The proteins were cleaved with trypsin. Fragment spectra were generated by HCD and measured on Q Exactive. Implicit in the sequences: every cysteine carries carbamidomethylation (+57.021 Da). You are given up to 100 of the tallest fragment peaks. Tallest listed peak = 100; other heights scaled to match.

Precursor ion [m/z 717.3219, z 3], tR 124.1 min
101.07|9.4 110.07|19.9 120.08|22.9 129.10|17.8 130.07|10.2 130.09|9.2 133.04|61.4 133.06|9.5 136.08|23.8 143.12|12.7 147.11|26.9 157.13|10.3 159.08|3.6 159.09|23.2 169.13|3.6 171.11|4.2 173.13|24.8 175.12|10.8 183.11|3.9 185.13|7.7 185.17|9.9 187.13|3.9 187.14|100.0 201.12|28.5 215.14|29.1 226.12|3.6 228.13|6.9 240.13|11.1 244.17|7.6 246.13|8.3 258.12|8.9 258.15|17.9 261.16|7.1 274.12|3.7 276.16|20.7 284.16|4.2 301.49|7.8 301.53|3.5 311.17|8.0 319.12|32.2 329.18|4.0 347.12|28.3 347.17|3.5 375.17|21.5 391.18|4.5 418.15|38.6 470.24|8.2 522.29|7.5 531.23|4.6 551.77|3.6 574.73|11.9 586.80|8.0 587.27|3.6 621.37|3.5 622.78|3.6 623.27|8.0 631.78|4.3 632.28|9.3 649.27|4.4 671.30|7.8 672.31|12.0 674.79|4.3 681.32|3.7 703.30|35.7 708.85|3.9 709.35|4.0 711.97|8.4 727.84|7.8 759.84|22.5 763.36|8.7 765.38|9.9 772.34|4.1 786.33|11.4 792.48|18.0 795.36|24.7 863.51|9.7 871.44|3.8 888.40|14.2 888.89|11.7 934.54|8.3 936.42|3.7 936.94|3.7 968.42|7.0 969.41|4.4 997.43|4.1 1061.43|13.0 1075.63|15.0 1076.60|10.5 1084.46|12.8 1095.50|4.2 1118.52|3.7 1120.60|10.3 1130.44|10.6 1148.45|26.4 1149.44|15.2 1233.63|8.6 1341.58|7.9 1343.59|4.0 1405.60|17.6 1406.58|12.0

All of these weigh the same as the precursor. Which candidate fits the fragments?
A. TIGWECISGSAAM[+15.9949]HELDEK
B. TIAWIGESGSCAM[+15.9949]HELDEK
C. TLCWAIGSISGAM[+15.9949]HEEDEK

TLCWAIGSISGAM[+15.9949]HEEDEK, candidate C.

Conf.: 99%
Fragment matches: 187.14 -> a2, 133.04 -> imm. C(cam), 418.15 -> int. CWA, 703.30 -> y13(2+), 319.12 -> int. CW-28, 215.14 -> b2, 201.12 -> int. SI, 347.12 -> int. CW, 147.11 -> y1, 1148.45 -> y10, 173.13 -> int. SI-28, 795.36 -> y15(2+), 159.09 -> imm. W, 759.84 -> y14(2+), 375.17 -> b3, 276.16 -> y2, 110.07 -> imm. H, 258.15 -> y2-18, 129.10 -> y1-18, 1405.60 -> y13, 888.40 -> y16(2+), 1061.43 -> y9, 1084.46 -> y10-64, 143.12 -> int. IG-28, 574.73 -> y10(2+), 786.33 -> y6, 1130.44 -> y10-18, 157.13 -> int. AI-28, 130.07 -> y2-17(2+), 632.28 -> b5, 130.09 -> y1-17, 258.12 -> int. WA, 763.36 -> y15-64(2+), 246.13 -> int. LC-28, 727.84 -> y14-64(2+), 671.30 -> y13-64(2+), 185.13 -> int. AI, 968.42 -> y17(2+), 391.18 -> y3, 649.27 -> y5, 674.79 -> y12(2+), 171.11 -> int. IG, 329.18 -> int. AIGS, 183.11 -> int. SI-18, 936.42 -> y17-64(2+), 274.12 -> int. LC, 347.17 -> a3